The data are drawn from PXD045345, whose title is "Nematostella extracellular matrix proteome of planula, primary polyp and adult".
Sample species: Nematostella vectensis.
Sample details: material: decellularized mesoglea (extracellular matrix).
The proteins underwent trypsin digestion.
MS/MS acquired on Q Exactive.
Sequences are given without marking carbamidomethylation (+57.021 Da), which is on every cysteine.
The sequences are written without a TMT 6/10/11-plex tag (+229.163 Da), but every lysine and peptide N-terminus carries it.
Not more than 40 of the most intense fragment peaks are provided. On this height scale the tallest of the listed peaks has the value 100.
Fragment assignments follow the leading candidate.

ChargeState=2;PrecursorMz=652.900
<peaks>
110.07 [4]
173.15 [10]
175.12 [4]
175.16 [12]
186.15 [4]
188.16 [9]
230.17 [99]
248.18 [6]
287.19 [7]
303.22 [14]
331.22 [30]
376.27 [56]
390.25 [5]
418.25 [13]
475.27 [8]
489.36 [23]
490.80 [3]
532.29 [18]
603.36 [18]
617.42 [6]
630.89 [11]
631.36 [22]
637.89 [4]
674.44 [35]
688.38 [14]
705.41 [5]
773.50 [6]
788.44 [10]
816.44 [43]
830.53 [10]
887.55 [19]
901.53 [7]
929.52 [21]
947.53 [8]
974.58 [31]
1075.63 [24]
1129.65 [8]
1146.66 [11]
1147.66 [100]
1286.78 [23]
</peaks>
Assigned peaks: 230.17 intact tag; 303.22 a1; 331.22 b1; 376.27 y1; 390.25 a2; 418.25 b2; 475.27 b3; 489.36 y2; 532.29 b4; 603.36 a5; 617.42 y3; 631.36 b5; 674.44 y4; 688.38 b6; 773.50 y5; 788.44 a7; 816.44 b7; 830.53 y6; 887.55 y7; 901.53 a8; 929.52 b8; 974.58 y8
Proposed sequence: TSGGVGQIK - 0.99
Molecular formula: C51[13C]8H103N13[15N]2O17
Calculated mass: 1303.7865 Da
Share of listed intensity explained: 67%
Bonds covered: 8 of 8
Measured neutral mass: 1303.785 Da